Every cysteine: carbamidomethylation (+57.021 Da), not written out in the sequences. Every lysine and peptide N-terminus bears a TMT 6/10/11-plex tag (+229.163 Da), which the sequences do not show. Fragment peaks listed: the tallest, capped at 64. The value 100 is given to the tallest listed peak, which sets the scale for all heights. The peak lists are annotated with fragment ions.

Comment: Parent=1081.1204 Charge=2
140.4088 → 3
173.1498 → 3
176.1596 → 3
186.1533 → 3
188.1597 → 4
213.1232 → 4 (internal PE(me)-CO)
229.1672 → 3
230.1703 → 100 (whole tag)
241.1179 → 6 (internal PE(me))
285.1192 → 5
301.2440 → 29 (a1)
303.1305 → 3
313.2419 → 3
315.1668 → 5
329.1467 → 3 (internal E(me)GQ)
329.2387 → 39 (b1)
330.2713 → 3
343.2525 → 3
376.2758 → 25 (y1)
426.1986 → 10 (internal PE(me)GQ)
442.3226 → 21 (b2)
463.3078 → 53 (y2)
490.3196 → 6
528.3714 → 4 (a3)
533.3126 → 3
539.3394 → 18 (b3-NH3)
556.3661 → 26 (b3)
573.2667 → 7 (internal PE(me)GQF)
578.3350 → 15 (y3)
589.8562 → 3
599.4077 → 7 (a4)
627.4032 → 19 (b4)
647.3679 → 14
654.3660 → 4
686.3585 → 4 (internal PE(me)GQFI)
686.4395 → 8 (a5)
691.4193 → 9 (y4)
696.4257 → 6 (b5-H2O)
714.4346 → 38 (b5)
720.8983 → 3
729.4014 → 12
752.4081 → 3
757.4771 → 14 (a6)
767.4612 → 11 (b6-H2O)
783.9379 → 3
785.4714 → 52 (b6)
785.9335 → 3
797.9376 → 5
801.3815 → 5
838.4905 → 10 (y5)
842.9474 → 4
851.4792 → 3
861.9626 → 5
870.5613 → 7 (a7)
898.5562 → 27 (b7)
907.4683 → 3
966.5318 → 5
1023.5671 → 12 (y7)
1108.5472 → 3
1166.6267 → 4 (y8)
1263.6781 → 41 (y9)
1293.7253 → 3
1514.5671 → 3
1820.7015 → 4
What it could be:
#1 VLNASAIPE(me)GQFIDSK, 0.90
Modifications: methylation on E9
Matched intensity: 82%
Backbone bonds with an ion: 14 of 15
Stretches of unproven order: G10-Q11

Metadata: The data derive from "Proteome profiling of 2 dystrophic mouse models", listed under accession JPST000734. Material from Mus musculus was analysed. Recorded for this sample: strain: C57BL/6 background; material: tibialis anterior muscle; health: mixed: healthy and Duchenne muscular dystrophy models; time: 16 weeks of age; multiplexed genotypes: wild type, mdx, mdx52 (3 mice each). The digesting enzyme was trypsin. How were the spectra acquired? On Q Exactive, using HCD.